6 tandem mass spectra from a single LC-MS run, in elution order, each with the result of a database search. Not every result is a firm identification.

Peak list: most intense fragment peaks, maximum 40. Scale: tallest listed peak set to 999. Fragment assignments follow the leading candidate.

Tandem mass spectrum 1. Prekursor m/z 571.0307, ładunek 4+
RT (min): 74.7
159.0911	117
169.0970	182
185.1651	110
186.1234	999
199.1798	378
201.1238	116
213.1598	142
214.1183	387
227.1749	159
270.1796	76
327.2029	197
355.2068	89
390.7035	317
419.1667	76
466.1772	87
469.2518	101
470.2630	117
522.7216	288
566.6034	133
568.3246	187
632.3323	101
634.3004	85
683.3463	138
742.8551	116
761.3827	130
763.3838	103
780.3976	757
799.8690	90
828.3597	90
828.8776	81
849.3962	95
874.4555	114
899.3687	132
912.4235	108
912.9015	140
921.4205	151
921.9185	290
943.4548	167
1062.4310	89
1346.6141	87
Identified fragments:
Imm-W	159.09
internal-VI-CO	185.17
a2	186.12
internal-II-CO	199.18
y2-NH3	201.12
internal-VI	213.16
b2	214.12
internal-II	227.17
b3	327.20
y3	355.21
y7^2	390.70
y4	469.25
y5	568.32
y6	683.35
b13-NH3^2	742.86
y7-NH3	763.38
y7	780.40
b14^2	799.87
y15^2	828.36
y16-H2O^2	912.42
y16-NH3^2	912.90
y16^2	921.42
y16^2+i	921.92
y8	943.45
y12	1346.61
Interpretation: NVIIWGN(deam)HSSTQYPDVNHAK
Estimated confidence: fairly high
Other candidates: NVIIWGNHSSTQ(deam)YPDVNHAK - very low
The site of the modification is ambiguous.

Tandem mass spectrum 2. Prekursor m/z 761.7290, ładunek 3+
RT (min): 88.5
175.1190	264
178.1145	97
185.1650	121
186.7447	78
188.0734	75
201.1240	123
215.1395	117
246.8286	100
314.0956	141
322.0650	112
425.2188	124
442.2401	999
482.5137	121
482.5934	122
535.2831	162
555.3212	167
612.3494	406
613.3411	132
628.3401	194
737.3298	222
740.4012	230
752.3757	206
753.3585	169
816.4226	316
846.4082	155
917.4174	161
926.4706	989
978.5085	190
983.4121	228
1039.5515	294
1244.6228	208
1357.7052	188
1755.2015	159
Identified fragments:
y1	175.12
y4-NH3	425.22
y4	442.24
internal-PP(ox)GPIG	535.28
y5	555.32
y6	612.35
y7	740.40
b10-H2O	846.41
y9	926.47
y10	1039.55
b14	1244.62
b15	1357.71
Interpretation: GSQGPP(ox)GPIGPP(ox)GLIGEQGIP(ox)GPR
Estimated confidence: very low

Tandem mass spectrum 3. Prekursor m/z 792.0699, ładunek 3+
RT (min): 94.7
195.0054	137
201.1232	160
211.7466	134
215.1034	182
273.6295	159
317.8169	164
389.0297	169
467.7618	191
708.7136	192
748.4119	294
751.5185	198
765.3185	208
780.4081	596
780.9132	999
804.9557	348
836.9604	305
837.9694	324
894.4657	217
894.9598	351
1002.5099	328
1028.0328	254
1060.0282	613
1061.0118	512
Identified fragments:
y13-CH4SO^2	748.41
y13^2	780.41
y13^2+i	780.91
y14-CH4SO^2	804.96
y14^2	836.96
y15^2	894.47
y15^2+i	894.96
y17^2	1002.51
y18^2	1060.03
Interpretation: GVVDSEDLPLNISREM(ox)LQQSK
Estimated confidence: very low
Other candidates: GVVDSEDLP(ox)LNISREMLQQSK - very low
The site of the modification is ambiguous.

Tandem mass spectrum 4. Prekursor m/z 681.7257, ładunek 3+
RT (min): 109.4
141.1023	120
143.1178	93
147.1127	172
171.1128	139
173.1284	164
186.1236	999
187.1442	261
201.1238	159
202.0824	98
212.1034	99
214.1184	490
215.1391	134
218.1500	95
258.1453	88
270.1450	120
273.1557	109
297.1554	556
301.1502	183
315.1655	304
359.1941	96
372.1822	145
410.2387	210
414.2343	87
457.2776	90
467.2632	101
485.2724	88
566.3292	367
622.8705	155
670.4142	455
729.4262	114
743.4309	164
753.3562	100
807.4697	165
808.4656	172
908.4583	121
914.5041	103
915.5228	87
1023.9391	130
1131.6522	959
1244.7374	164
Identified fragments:
y1	147.11
a2	186.12
internal-TI-CO	187.14
y2-NH3	201.12
internal-SGG	202.08
internal-PN	212.10
b2	214.12
internal-TI	215.14
y2	218.15
b3-H2O	297.16
internal-SGGV	301.15
b3	315.17
b4-H2O	410.24
y10^2	566.33
y11^2	622.87
y6	670.41
y14^2	729.43
y7	807.47
y16^2	808.47
y18^2	915.52
y10	1131.65
y11	1244.74
Interpretation: (cam)-GVTIASGGVLPNIHPELLAK
Estimated confidence: medium

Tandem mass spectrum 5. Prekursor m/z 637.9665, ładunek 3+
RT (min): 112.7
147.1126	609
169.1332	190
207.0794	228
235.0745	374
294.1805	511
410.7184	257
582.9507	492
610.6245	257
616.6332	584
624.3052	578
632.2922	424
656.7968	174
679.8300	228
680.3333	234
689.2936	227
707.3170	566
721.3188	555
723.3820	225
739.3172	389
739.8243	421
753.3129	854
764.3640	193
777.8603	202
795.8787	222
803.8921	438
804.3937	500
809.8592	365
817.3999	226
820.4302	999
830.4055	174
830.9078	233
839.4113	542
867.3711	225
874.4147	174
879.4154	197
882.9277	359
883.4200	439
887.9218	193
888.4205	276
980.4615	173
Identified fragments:
y1	147.11
a2	207.08
b2	235.07
y2	294.18
parent-CH4SO^3	616.63
parent-NH3^3	632.29
y12^2	679.83
y12^2+i	680.33
y14^2	803.89
y14^2+i	804.39
y15-H2O^2	830.41
y15-H2O^2+i	830.91
y15^2	839.41
y16-NH3^2	874.41
y16^2	882.93
Interpretation: M(ox)SATFIGNSTAIQELFK + a calcium ion in place of two protons (+37.947 Da) (site open)
Estimated confidence: very low

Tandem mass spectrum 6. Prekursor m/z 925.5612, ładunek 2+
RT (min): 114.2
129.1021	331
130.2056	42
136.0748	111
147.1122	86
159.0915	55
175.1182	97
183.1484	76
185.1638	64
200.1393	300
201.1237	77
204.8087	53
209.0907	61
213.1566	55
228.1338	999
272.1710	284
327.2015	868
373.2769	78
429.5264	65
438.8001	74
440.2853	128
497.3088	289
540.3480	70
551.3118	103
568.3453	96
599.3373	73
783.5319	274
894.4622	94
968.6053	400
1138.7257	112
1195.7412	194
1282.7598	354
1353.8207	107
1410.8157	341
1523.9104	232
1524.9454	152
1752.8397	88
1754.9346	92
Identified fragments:
a1	129.10
y1	147.11
a2	200.14
internal-LS	201.12
b2	228.13
b3	327.20
y3	373.28
b4	440.29
b5	497.31
a6	540.35
b6	568.35
y7	783.53
y9	968.61
y11	1138.73
y12	1195.74
y13	1282.76
y14	1353.82
y15	1410.82
y16	1523.91
Interpretation: (cam)-VAVLGASGGIGQPLSLLLK
Estimated confidence: medium

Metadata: Sample species: Mus musculus. Retinal proteomes of inherited retinal degeneration mouse models were compared with age- and sex-matched wild-type mice to find shared disease pathways and possible drug targets in retinitis pigmentosa. This set holds the rd10 cohort reared in darkness to postnatal day 28, then moved to cyclic light and sampled at postnatal day 38, with 6 rd10 and 6 wild-type retinas analysed by data-dependent acquisition. Frozen retinas ground in liquid nitrogen, lysed in SDC buffer, reduced with TCEP, alkylated with chloroacetamide, digested with Lys-C and trypsin, desalted on C18; label-free DDA LC-MS/MS on Q Exactive, MaxQuant/MaxLFQ quantification. The protease here was trypsin. Instrument and fragmentation method: Q Exactive, HCD.